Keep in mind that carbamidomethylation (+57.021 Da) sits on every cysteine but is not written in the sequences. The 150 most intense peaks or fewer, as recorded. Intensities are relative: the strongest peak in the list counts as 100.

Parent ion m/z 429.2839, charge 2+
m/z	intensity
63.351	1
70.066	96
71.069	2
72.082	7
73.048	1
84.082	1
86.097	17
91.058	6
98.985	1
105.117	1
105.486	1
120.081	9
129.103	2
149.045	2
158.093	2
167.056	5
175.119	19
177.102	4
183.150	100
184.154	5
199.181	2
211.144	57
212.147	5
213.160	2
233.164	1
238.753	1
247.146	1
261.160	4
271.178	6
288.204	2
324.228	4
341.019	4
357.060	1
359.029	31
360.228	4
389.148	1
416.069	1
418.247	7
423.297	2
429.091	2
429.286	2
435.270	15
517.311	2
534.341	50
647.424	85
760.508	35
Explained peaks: a2 183.150, imm P 70.066, y5 647.424, b2 211.144, y4 534.341, y1 175.119, imm L/I 86.097, y3 435.270, imm F 120.081, y3-NH3 418.247, imm V 72.082, y2-NH3 271.178, a2 isotope 184.154, b2 isotope 212.147, b3 324.228, int. IVF 360.228, int. FI 261.160, prec++ 429.286, y2 288.204, int. IV 213.160, imm P isotope 71.069, y1-NH3 158.093, y4-NH3 517.311, b4 423.297, int. FI-CO 233.164, int. VF 247.146
Leading candidate: IPIVFIR, probability 50%; else IPVIFIR, probability 20%
These differ by one swap of neighbours.
Measured neutral mass: 856.553 Da

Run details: This sample is of Verticillium dahliae JR2 origin. Sample details: strain: JR2; material: mycelium; medium: simulated xylem medium; time: 2 days; extract: GFP pull-down eluate. Enzyme: trypsin. Run on Q Exactive HF. Note that fragments of known charge are reported as if singly charged.